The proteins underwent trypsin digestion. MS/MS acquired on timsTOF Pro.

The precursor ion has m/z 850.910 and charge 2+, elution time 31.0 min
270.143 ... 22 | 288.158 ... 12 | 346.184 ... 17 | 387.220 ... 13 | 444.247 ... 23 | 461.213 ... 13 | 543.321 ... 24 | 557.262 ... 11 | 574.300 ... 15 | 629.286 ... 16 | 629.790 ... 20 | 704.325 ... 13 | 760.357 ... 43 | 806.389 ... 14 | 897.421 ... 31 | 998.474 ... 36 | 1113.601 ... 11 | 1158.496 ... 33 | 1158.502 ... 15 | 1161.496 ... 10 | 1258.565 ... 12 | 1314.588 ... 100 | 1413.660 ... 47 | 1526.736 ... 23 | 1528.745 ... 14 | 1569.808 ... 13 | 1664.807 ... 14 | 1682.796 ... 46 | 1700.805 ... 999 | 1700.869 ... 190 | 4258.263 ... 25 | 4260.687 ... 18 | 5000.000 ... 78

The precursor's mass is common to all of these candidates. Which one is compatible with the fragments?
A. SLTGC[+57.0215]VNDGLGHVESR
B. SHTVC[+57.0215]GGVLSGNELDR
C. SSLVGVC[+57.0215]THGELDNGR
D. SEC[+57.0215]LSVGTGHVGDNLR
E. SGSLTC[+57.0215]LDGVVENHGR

Pick C, SSLVGVC[+57.0215]THGELDNGR. Count of matched b and y ions: 0 for A, 1 for B, 15 for C, 1 for D and 0 for E.

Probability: 0.99
Fragment assignments:
- 346.184: y3
- 461.213: y4
- 574.300: y5
- 760.357: y7
- 897.421: y8
- 1158.496: y10
- 629.286: y11^2
- 1314.588: y12
- 1413.660: y13
- 1526.736: y14
- 288.158: b3
- 387.220: b4
- 444.247: b5
- 543.321: b6
- 998.474: b10
- 557.262: y5-NH3
- 270.143: b3-H2O
- 1700.805: p
- 629.790: y11^2+i